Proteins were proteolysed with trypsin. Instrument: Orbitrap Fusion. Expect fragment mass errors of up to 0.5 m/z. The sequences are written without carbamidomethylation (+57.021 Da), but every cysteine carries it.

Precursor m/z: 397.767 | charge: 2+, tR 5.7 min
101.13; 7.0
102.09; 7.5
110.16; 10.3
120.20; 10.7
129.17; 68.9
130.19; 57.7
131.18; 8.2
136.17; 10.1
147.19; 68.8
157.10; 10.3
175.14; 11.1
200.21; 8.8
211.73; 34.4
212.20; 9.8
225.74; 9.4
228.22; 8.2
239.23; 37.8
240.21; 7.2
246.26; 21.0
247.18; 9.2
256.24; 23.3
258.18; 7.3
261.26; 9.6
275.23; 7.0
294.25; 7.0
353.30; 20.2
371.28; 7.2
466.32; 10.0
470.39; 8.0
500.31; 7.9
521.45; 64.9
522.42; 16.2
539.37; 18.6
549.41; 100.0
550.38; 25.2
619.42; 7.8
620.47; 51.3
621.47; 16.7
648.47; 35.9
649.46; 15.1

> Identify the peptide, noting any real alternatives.
VRPPVVK, confident, 99%

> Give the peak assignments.
y1 +K 147.19, y2 +V 246.26, y5 +PPV 539.37, b2 +VR 256.24, b3 +P 353.30, b4^2 +P 225.74, b5 +V 549.41, b5^2 275.23, b6 +V 648.47, y1-18 129.17, b2-17 239.23, a2 or y2-18 228.22, b5 13C 550.38, b6 13C 649.46

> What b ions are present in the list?
b2, b3, b4, b5 and b6.

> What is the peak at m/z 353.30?
m/z 353.30: b3, the first 3 residues (VRP), charge 1+.

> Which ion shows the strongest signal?
The signal at m/z 549.41 corresponds to b5, namely the first 5 residues (VRPPV), charge 1+.

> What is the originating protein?
DNA-directed RNA polymerase subunit Rpo12 (rpo12, A9A3J6), residues 56 to 62.